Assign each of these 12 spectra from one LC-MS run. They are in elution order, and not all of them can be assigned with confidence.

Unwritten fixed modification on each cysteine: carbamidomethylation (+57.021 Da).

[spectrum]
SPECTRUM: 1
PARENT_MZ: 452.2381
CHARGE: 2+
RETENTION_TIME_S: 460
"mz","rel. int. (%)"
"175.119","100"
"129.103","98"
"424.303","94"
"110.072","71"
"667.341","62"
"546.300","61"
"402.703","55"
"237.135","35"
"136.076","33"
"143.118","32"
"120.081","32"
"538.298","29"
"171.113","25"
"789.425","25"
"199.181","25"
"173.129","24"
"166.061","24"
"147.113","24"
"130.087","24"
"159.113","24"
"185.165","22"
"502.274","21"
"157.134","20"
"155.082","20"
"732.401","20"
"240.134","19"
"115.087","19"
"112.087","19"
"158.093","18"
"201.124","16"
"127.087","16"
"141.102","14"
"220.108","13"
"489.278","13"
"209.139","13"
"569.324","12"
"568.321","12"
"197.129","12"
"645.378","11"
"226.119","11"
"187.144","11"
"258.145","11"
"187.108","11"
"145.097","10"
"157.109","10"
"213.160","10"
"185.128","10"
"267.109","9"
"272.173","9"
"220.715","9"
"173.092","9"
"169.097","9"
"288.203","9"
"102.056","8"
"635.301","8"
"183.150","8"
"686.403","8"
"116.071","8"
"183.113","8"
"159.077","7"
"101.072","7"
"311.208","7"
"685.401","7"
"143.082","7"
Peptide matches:
- VHEYLSR, probability 0.30
- VHEYISR, probability 0.30
Marked peaks for the leading candidate:
imm. E 102.056
imm. H 110.072
imm. R-NH3 112.087
imm. Y 136.076
y1-H2O+ 157.109
y1-NH3+ 158.093
y1+ 175.119
a2+ 209.139
b2+ 237.135
y6++ 402.703
y4+ 538.298
y5+ 667.341

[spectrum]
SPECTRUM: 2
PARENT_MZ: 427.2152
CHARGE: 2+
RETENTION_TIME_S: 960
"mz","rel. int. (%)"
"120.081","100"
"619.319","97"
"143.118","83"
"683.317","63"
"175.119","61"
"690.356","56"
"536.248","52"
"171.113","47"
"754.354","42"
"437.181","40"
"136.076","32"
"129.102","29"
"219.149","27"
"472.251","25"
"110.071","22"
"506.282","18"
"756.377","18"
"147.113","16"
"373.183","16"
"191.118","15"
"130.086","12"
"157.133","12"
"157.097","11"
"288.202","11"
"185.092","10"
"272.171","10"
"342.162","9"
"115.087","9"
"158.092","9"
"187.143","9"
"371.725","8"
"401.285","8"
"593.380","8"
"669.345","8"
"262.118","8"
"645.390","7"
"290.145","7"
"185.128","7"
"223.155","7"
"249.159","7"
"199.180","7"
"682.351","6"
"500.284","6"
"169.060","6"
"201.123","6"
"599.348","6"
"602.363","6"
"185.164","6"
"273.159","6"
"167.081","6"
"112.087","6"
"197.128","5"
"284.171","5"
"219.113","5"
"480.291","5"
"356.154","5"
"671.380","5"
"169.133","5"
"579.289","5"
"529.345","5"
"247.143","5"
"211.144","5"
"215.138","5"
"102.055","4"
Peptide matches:
- VAFVM[+15.9949]DR, probability 0.95
Molecular formula: C37H60N10O11S
Cleavages seen: 6 of 6
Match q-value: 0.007
Marked peaks:
imm. R-NH3 112.087
imm. F 120.081
a2+ 143.118
y1-NH3+ 158.092
b2+ 171.113
y1+ 175.119
AF-CO internal 191.118
AF internal 219.113
FV-CO internal 219.149
FV internal 247.143
y2+ 290.145
y5++ 342.162
y3-CH4SO+ 373.183
y3+ 437.181
y4-CH4SO+ 472.251
b5-CH4SO+ 500.284
y4+ 536.248
y5-CH4SO+ 619.319
y5+ 683.317
y6-CH4SO+ 690.356
y6+ 754.354

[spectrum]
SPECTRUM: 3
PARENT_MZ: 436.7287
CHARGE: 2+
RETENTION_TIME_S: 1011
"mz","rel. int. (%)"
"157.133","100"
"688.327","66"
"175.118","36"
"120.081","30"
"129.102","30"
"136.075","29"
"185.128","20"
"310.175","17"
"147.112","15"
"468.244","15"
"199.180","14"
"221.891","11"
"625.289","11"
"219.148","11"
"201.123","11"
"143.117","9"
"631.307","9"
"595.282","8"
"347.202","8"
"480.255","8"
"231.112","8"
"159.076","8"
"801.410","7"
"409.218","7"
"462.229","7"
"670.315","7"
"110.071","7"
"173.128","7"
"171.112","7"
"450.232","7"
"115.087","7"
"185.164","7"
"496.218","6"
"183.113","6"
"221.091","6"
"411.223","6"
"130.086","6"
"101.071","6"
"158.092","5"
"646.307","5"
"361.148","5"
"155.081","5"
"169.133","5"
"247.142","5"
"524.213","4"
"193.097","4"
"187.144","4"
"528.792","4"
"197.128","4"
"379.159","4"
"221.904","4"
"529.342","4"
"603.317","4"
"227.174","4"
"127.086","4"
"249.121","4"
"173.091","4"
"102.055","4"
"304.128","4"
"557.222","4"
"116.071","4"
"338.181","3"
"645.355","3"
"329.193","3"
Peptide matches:
- ALGYGTYK, probability 0.99
Molecular formula: C41H61N9O12
Cleavages seen: 7 of 7
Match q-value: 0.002
Marked peaks:
y1-H2O+ 129.102
y1-NH3+ 130.086
imm. Y 136.075
LG-CO internal 143.117
y1+ 147.112
a2+ 157.133
GT internal 159.076
LG internal 171.112
b2+ 185.128
GY-CO internal 193.097
GY internal 221.091
y2+ 310.175
GYGT internal 379.159
y3+ 411.223
y4-H2O+ 450.232
b5+ 462.229
y4+ 468.244
y5+ 631.307
y6-H2O+ 670.315
y6+ 688.327
y7+ 801.410

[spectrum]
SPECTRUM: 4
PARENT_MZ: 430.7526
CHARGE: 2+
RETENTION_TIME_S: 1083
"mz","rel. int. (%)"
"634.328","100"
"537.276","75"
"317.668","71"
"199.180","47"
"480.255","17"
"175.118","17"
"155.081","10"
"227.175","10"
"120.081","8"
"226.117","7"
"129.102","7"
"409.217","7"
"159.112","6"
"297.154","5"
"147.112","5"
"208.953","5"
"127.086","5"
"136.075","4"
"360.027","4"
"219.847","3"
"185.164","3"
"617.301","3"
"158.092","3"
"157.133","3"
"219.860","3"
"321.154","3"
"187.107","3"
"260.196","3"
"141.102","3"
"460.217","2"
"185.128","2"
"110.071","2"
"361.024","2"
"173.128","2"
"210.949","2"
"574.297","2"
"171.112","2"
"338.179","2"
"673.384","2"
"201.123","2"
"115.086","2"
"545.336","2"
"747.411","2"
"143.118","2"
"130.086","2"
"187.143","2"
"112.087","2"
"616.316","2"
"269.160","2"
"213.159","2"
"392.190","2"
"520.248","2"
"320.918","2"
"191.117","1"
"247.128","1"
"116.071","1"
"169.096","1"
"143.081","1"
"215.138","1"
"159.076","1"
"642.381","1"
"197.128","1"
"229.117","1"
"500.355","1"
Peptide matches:
- ILPGAAYR, probability 0.98
Molecular formula: C40H65N11O10
Cleavages seen: 7 of 7
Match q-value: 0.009
Marked peaks:
imm. R-NH3 112.087
AA-CO internal 115.086
PG-CO internal 127.086
imm. Y 136.075
AA internal 143.081
PG internal 155.081
y1-NH3+ 158.092
y1+ 175.118
a2+ 199.180
PGA internal 226.117
b2+ 227.175
PGAA internal 297.154
y6++ 317.668
y2-NH3+ 321.154
y2+ 338.179
y3-NH3+ 392.190
y3+ 409.217
PGAAY internal 460.217
y4+ 480.255
y5-NH3+ 520.248
y5+ 537.276
y6-NH3+ 617.301
y6+ 634.328
y7+ 747.411

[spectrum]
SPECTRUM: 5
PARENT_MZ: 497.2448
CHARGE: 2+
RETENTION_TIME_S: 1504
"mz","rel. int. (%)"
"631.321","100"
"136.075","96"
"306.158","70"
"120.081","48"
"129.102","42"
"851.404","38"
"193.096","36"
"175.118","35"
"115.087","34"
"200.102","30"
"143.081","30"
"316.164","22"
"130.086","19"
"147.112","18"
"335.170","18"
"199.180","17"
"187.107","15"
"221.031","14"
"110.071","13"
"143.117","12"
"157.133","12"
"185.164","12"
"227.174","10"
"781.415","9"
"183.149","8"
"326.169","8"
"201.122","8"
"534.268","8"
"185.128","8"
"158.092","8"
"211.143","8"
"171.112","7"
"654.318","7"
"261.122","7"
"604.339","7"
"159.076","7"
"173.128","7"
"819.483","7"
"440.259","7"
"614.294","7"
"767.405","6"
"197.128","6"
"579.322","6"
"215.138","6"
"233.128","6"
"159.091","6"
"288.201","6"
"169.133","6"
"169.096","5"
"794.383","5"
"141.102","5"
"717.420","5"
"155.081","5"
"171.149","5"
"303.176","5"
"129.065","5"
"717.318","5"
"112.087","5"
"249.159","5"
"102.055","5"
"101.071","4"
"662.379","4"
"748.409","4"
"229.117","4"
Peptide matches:
- AAGYPLDMR, probability 0.95
Molecular formula: C43H68N12O13S
Cleavages seen: 6 of 8
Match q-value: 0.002
Marked peaks:
AG-CO internal 101.071
imm. R-NH3 112.087
a2+ 115.087
AG internal 129.065
imm. Y 136.075
b2+ 143.081
y1-NH3+ 158.092
y1+ 175.118
PL-CO internal 183.149
b3+ 200.102
LD-CO internal 201.122
PL internal 211.143
LD internal 229.117
YP-CO internal 233.128
YP internal 261.122
y2+ 306.158
y5++ 316.164
PLD internal 326.169
y4+ 534.268
y5-NH3+ 614.294
y5+ 631.321
y6+ 794.383
y7+ 851.404

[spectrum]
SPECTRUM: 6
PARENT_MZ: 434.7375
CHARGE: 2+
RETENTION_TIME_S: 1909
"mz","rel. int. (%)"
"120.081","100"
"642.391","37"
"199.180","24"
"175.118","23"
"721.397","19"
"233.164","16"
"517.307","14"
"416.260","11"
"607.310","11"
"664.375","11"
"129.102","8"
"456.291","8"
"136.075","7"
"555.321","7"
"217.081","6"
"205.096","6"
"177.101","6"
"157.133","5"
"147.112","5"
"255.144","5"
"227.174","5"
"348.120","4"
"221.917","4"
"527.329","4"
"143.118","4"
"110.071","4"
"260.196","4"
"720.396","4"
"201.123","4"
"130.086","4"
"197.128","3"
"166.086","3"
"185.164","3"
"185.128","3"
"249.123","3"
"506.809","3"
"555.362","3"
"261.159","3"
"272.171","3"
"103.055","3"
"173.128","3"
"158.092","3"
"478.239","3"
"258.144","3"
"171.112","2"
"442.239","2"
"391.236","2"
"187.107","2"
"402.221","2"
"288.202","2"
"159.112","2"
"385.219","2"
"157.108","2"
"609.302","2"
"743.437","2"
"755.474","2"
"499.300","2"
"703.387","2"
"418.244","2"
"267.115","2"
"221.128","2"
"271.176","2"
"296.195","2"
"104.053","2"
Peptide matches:
- FGFTGALR, probability 0.95
Molecular formula: C41H61N11O10
Cleavages seen: 6 of 7
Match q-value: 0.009
Marked peaks:
imm. F 120.081
y1-H2O+ 157.108
AL-CO internal 157.133
y1-NH3+ 158.092
y1+ 175.118
a2+ 177.101
AL internal 185.128
b2+ 205.096
FT-CO internal 221.128
FT internal 249.123
y2-NH3+ 271.176
y2+ 288.202
y4+ 416.260
y5-H2O+ 499.300
y5+ 517.307
y6+ 664.375
y7-H2O+ 703.387
y7+ 721.397

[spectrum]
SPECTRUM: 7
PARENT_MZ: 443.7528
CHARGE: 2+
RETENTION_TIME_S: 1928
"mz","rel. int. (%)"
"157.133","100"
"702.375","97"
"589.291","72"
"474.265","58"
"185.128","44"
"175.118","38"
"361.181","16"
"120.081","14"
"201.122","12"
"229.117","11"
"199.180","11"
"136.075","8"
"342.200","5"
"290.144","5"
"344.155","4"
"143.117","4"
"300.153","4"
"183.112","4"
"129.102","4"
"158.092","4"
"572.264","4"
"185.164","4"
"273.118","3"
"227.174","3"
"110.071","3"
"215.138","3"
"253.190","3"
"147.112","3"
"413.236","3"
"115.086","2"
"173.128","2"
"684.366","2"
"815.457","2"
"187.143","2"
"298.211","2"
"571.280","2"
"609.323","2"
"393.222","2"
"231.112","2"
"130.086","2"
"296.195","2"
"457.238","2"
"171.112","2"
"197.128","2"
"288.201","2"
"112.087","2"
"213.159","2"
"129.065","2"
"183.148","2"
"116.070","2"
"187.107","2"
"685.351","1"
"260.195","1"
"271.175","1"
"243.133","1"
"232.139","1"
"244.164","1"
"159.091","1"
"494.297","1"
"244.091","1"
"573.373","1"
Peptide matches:
- ALLDLADR, probability 0.99
Molecular formula: C38H67N11O13
Cleavages seen: 7 of 7
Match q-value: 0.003
Marked peaks:
imm. R-NH3 112.087
a2+ 157.133
y1-NH3+ 158.092
y1+ 175.118
b2+ 185.128
LL-CO internal 199.180
LD-CO internal 201.122
LL internal 227.174
LD internal 229.117
y2-NH3+ 273.118
y2+ 290.144
b3+ 298.211
DLA internal 300.153
LLD internal 342.200
y3-NH3+ 344.155
y3+ 361.181
b4+ 413.236
y4-NH3+ 457.238
y4+ 474.265
y5-H2O+ 571.280
y5-NH3+ 572.264
y5+ 589.291
y6-H2O+ 684.366
y6-NH3+ 685.351
y6+ 702.375
y7+ 815.457

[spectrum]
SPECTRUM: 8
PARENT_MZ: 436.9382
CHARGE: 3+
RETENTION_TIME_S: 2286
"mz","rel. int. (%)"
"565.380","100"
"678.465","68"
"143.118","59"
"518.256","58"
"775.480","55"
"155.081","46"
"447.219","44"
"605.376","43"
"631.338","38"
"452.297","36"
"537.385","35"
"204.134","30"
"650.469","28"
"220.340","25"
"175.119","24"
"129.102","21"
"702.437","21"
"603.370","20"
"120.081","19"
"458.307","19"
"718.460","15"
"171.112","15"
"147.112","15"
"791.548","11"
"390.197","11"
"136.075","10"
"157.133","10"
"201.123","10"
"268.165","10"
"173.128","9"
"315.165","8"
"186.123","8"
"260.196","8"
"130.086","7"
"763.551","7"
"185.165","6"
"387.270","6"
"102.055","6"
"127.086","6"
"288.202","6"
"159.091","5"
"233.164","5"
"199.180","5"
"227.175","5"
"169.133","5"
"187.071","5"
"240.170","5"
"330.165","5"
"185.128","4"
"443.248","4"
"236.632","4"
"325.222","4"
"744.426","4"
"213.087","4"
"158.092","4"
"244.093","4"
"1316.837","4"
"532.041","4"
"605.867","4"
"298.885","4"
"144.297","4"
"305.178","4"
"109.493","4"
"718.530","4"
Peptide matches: no reliable match

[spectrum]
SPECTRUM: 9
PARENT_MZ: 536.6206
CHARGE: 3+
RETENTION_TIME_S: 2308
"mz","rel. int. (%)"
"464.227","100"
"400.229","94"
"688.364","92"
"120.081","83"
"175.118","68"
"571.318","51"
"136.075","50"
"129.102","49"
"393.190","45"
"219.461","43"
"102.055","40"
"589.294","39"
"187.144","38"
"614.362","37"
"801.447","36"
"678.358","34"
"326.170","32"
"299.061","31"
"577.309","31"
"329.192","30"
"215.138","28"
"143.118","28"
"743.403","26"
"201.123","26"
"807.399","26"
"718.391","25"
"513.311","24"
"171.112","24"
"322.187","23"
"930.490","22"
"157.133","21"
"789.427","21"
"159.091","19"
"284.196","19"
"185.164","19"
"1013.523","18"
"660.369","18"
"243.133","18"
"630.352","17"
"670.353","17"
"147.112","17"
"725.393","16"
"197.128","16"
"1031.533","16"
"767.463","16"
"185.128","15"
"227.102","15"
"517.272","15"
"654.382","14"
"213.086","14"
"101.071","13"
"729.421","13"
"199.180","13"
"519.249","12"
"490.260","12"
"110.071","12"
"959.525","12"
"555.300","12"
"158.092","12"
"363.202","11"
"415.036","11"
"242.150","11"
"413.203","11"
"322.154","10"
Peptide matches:
- KFSPEVLETLSAMR, probability 0.50
- KFSPEVLETISAMR, probability 0.50
Marked peaks for the leading candidate:
imm. E 102.055
imm. F 120.081
y1-NH3+ 158.092
y1+ 175.118
PEV internal 326.170
b3+ 363.202
SPEV internal 413.203
y4+ 464.227
y5+ 577.309
b5+ 589.294
a6+ 660.369
b6-H2O+ 670.353
y6+ 678.358
b6+ 688.364
b7+ 801.447
y7+ 807.399
b8+ 930.490
b9-H2O+ 1013.523
b9+ 1031.533

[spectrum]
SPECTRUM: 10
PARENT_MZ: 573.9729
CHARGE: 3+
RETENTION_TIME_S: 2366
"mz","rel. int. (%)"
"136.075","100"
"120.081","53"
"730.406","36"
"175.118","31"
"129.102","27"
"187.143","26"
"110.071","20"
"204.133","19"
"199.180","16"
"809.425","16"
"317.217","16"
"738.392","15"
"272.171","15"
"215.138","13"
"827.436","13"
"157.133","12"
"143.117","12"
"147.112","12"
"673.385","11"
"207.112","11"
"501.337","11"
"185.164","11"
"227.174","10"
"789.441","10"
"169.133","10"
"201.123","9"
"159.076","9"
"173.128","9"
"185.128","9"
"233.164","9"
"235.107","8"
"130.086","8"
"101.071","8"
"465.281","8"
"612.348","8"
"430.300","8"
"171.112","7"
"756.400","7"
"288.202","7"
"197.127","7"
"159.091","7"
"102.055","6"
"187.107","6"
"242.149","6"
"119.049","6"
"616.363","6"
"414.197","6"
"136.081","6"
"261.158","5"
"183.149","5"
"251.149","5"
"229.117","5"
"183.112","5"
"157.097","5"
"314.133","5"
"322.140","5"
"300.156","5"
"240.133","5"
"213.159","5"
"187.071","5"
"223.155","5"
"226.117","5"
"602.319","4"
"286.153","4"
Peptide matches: no confident match

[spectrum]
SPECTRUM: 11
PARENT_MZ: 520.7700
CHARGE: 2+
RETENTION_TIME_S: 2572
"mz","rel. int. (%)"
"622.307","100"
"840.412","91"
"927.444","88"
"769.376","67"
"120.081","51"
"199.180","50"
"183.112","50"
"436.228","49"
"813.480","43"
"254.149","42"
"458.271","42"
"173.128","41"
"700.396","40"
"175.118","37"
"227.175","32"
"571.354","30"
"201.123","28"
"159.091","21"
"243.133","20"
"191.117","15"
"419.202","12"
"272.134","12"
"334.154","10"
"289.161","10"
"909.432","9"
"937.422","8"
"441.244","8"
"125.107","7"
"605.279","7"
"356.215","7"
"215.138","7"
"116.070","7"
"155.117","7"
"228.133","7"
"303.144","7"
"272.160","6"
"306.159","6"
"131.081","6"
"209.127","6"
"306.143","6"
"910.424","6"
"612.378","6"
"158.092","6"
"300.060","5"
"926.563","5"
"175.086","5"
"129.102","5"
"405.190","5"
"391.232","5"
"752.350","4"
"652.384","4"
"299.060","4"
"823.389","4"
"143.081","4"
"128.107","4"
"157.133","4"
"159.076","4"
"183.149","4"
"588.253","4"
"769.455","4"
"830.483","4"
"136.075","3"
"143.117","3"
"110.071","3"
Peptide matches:
- ISAFWFNR, probability 0.99
Molecular formula: C51H69N13O11
Cleavages seen: 7 of 7
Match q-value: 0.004
Marked peaks:
imm. F 120.081
SA-CO internal 131.081
y1-NH3+ 158.092
SA internal 159.076
imm. W 159.091
a2+ 173.128
y1+ 175.118
b2-H2O+ 183.112
b2+ 201.123
b3-H2O+ 254.149
y2-NH3+ 272.134
b3+ 272.160
y2+ 289.161
y4-NH3++ 303.144
SAF internal 306.143
FW-CO internal 306.159
FW internal 334.154
AFW internal 405.190
y3-NH3+ 419.202
y3+ 436.228
y4-NH3+ 605.279
y4+ 622.307
y5-NH3+ 752.350
y5+ 769.376
y6-NH3+ 823.389
y6+ 840.412
y7-H2O+ 909.432
y7-NH3+ 910.424
y7+ 927.444

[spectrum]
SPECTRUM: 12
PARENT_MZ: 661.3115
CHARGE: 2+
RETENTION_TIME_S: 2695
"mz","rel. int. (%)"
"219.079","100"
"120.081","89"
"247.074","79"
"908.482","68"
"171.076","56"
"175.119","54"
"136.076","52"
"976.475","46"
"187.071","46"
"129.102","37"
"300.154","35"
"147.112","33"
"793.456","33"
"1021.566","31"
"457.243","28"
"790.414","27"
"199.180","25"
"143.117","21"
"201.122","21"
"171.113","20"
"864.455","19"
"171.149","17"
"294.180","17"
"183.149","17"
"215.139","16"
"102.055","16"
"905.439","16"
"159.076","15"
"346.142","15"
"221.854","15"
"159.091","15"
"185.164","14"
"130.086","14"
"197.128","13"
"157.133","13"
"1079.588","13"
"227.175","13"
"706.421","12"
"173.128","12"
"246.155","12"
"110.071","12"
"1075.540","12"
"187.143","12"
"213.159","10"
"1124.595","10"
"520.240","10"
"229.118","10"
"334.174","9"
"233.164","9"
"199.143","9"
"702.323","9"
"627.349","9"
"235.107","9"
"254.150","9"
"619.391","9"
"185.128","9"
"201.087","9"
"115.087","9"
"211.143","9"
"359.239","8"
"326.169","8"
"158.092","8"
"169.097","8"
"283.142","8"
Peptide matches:
- DMVADYGIYFK, probability 0.99
Molecular formula: C62H88N12O18S
Cleavages seen: 8 of 10
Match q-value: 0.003
Marked peaks:
imm. F 120.081
y1-H2O+ 129.102
y1-NH3+ 130.086
imm. Y 136.076
y1+ 147.112
a2+ 219.079
b2+ 247.074
y2+ 294.180
YGI internal 334.174
b3+ 346.142
y3+ 457.243
y5+ 627.349
y6+ 790.414
y7+ 905.439
y8+ 976.475
y9+ 1075.540

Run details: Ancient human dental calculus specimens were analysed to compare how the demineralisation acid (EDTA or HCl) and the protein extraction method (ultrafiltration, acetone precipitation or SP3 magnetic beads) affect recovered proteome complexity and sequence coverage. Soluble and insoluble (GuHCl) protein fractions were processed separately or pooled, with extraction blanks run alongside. The digesting enzyme was trypsin.